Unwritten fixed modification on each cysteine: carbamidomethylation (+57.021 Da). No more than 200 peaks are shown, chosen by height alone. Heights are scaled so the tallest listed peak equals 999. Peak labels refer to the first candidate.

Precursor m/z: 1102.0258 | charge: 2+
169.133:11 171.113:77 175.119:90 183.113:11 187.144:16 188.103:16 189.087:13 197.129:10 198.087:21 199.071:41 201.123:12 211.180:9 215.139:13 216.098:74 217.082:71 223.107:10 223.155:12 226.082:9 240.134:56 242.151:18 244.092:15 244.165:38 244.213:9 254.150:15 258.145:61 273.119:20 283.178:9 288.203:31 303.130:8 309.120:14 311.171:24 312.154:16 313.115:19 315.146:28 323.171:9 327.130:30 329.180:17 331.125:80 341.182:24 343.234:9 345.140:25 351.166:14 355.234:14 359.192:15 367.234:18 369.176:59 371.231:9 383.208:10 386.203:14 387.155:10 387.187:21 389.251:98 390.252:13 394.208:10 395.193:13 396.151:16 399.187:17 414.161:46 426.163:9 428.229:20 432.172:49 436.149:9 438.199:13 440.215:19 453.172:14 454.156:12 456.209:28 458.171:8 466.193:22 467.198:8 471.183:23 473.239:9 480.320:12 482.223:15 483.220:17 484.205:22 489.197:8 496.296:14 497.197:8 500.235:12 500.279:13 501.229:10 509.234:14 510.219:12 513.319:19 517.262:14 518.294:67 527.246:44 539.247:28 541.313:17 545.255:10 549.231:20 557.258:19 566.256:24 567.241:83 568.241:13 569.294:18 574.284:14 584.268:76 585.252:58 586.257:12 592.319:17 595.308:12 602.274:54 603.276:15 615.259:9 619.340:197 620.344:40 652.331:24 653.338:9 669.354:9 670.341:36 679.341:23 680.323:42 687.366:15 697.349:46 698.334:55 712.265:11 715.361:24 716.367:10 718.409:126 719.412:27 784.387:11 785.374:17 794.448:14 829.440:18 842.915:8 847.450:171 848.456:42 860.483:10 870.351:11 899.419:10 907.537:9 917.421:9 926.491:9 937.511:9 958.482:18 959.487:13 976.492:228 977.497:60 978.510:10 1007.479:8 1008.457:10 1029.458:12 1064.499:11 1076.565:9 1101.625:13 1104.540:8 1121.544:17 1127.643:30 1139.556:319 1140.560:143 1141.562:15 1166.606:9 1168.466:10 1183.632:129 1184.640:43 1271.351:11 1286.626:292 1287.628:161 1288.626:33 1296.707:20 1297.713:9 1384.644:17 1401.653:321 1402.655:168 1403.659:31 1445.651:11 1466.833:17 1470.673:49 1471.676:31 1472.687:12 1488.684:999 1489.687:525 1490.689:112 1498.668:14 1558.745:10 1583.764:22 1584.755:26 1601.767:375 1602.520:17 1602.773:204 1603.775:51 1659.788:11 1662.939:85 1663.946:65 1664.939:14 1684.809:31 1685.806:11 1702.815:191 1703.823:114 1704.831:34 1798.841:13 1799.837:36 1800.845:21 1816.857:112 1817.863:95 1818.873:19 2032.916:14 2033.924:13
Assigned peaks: y12 1488.684, y12 iso1 1489.687, y13 1601.767, y11 1401.653, y9 1139.556, y10 1286.626, y8 976.492, y13 iso1 1602.773, y5 619.340, y14 1702.815, y7 847.450, y11 iso1 1402.655, y10 iso1 1287.628, y9 iso1 1140.560, y6 718.409, y14 iso1 1703.823, y15 1816.857, y12 iso2 1490.689, y3 389.251, y15 iso1 1817.863, y1 175.119, internal SEN 331.125, b2 171.113, b6-H2O 584.268, internal NT 216.098, internal SE 217.082, y4 518.294, b3 258.145, y8 iso1 977.497, b4-H2O 369.176, b6-NH3 585.252, b3-H2O 240.134, b7-NH3 698.334, b6 602.274, y13 iso2 1603.775, internal SENT 432.172, y12-H2O 1470.673, b7-H2O 697.349, y7 iso1 848.456, internal SE-H2O 199.071, y5 iso1 620.344, y15-NH3 1799.837, y14 iso2 1704.831, y10 iso2 1288.626, y2 288.203, y14-H2O 1684.809, y11 iso2 1403.659, y12-H2O iso1 1471.676, internal ENT-H2O 327.130, y6 iso1 719.412, y13-NH3 1584.755, internal ENT 345.140, b7 715.361, internal NTL-H2O 311.171, y13-H2O 1583.764, b5-NH3 484.205, b4 387.187, y15-NH3 iso1 1800.845, internal NT-H2O 198.087, internal SEN-H2O 313.115, y15 iso2 1818.873, y7-H2O 829.440, y8-H2O 958.482, b5-H2O 483.220, b8-NH3 785.374, internal NTL 329.180, y9-H2O 1121.544, internal NT-CO 188.103, internal TL-CO 187.144, internal EN 244.092, a7 687.366, a4 359.192, b6 iso1 603.276, y9 iso2 1141.562, a6 574.284, y17 2032.916, y17 iso1 2033.924, y8-H2O iso1 959.487, y4-H2O 500.279, internal SE-CO 189.087, internal TL 215.139, y15-H2O 1798.841, y3 iso1 390.252, b6-NH3 iso1 586.257, y12-H2O iso2 1472.687, internal LS 201.123, y14-H2O iso1 1685.806, b8-H2O 784.387, internal LS-H2O 183.113, b5 501.229, b7 iso1 716.367, y17-NH3++ 1008.457, internal TL-H2O 197.129, b9 917.421, a5 473.239, internal EN-H2O 226.082, internal DFY 426.163
Proposed sequence: GLSENTLSDFYEEVTETLR 99%
Modifications: none | Formula: C95H147N23O37 | Calculated mass: 2202.0328 Da | Mass error: +1.9 ppm | Share of listed intensity explained: 79% | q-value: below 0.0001 | Organism: Entamoeba histolytica | Order taken from the database: G1-L2
Likely also present: WGALLPVGLIPPEITTPVSSR (2+, m/z 1102.13): b3 315.146, b4 428.229, b5 541.313, y8 860.483, b9 907.537, y11 1183.632, y12 1296.707, y16 1662.939

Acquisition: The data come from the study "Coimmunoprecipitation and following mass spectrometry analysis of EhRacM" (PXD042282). The sample was prepared from Entamoeba histolytica HM-1:IMSS. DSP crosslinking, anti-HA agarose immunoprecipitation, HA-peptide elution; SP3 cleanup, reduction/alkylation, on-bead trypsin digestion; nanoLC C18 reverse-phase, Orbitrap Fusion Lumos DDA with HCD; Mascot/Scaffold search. Experimental condition: strain: HM-1:IMSS; material: trophozoites; genotype: HA-EhRacM overexpression; treatment: DSP crosslinking; medium: BIS medium; extract: anti-HA co-immunoprecipitation eluate. Digestion enzyme: trypsin. The instrument used was Orbitrap Fusion Lumos.